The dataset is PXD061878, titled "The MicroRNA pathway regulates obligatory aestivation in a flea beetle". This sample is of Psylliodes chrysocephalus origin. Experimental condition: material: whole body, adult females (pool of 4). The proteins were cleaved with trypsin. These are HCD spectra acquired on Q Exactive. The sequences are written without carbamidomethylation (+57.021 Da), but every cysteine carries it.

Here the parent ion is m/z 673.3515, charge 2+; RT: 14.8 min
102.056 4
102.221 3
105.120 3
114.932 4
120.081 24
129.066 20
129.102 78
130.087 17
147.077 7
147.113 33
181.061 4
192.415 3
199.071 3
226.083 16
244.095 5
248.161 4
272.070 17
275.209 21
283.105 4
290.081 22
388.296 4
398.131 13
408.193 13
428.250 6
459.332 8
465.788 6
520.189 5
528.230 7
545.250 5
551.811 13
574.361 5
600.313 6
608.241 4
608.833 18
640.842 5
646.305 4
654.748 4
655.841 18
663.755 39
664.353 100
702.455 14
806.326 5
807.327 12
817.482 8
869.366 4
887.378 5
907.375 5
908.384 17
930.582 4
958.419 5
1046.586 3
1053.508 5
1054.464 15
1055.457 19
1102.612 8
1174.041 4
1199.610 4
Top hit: ENGDIDKDALKK
Match confidence: 99%
Mods: none | Formula: C56H96N16O22 | Calculated monoisotopic mass: 1344.6885 Da | Mass error: -0.0 ppm | Intensity explained: 59% | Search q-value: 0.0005 | From protein: Uncharacterized protein (PSYICH_LOCUS9930, A0A9P0CXQ2) | Residues: 74-85 | Protein's organism: Psylliodes chrysocephalus | Precursor neutral mass: 1344.688 Da | Order taken from the database: G3-D4
What each peak is:
  102.056 a1
  129.102 y1-H2O
  130.087 y1-NH3
  147.113 y1
  226.083 b2-H2O
  244.095 b2
  275.209 y2
  283.105 b3-H2O
  388.296 y3
  398.131 b4-H2O
  428.250 int KDAL
  459.332 y4
  465.788 y8++
  551.811 y10++
  574.361 y5
  600.313 y11-NH3++
  608.833 y11++
  664.353 precursor-H2O++
  702.455 y6
  817.482 y7
  869.366 b8-H2O
  887.378 b8
  958.419 b9
  1054.464 b10-NH3
  1102.612 y10
  1199.610 b11